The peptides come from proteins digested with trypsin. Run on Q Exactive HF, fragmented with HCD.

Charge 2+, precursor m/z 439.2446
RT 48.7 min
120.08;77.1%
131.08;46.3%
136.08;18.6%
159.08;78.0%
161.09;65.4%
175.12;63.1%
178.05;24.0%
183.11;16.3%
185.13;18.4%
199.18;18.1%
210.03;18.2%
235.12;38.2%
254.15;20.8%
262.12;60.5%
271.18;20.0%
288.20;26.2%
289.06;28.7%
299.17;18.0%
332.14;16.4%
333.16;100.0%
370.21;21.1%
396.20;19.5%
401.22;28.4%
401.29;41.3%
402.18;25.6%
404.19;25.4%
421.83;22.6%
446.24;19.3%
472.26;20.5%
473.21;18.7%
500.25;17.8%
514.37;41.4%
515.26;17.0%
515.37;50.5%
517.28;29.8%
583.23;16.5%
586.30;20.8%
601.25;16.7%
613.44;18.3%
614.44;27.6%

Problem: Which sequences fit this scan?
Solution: FNAIALSAA (confident, 99%)

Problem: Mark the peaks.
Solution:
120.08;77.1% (F immonium)
131.08;46.3% (?)
136.08;18.6% (?)
159.08;78.0% (?)
161.09;65.4% (y2)
175.12;63.1% (?)
178.05;24.0% (?)
183.11;16.3% (?)
185.13;18.4% (?)
199.18;18.1% (?)
210.03;18.2% (?)
235.12;38.2% (?)
254.15;20.8% (?)
262.12;60.5% (b2)
271.18;20.0% (?)
288.20;26.2% (?)
289.06;28.7% (?)
299.17;18.0% (int. NAI)
332.14;16.4% (?)
333.16;100.0% (b3)
370.21;21.1% (int. NAIA)
396.20;19.5% (?)
401.22;28.4% (?)
401.29;41.3% (?)
402.18;25.6% (?)
404.19;25.4% (?)
421.83;22.6% (?)
446.24;19.3% (b4)
472.26;20.5% (?)
473.21;18.7% (?)
500.25;17.8% (b5-NH3)
514.37;41.4% (?)
515.26;17.0% (?)
515.37;50.5% (?)
517.28;29.8% (b5)
583.23;16.5% (?)
586.30;20.8% (?)
601.25;16.7% (?)
613.44;18.3% (?)
614.44;27.6% (?)

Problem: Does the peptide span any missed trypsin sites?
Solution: There are none.

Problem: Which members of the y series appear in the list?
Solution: y2.

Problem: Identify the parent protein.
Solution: Ubiquitin carboxyl-terminal hydrolase isozyme L3 (UCHL3, P15374), residues 222 to 230.

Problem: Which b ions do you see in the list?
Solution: b2, b3, b4 and b5.